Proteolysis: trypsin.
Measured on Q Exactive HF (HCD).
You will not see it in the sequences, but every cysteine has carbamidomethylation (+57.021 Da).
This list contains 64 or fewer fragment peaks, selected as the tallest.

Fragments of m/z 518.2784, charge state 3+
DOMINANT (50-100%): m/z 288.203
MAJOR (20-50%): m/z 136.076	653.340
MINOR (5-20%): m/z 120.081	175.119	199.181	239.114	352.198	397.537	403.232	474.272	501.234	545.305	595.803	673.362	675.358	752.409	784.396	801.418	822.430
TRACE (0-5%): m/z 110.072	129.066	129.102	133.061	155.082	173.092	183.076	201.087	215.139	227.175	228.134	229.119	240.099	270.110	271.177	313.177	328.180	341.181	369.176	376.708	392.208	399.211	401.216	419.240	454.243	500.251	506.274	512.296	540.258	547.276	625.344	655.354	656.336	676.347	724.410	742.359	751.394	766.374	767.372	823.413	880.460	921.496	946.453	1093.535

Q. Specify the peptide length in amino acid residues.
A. Number of residues: 14.

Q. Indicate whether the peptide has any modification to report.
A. No, nothing to report.

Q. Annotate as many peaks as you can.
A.
m/z 175.119: y1
m/z 288.203: y2
m/z 403.232: y3
m/z 474.272: y4
m/z 545.305: y5
m/z 673.362: y6
m/z 801.418: y7
m/z 401.216: y7^2+
m/z 239.114: b2
m/z 352.198: b3
m/z 506.274: b5
m/z 653.340: b6
m/z 752.409: b7
m/z 376.708: b7^2+
m/z 880.460: b8
m/z 271.177: y2-NH3
m/z 655.354: y6-H2O
m/z 656.336: y6-NH3
m/z 328.180: y6-H2O^2+
m/z 784.396: y7-NH3
m/z 392.208: y7-H2O^2+
m/z 625.344: a6
m/z 724.410: a7
m/z 155.082: int. PG
m/z 228.134: int. VQ
m/z 229.119: int. DL
m/z 110.072: H immonium
m/z 120.081: F immonium

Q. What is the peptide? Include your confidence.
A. {"THLPGFVQQAADLR": 0.99}

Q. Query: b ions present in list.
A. b2, b3, b5, b6, b7 and b8.

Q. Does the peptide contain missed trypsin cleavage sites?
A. No, none.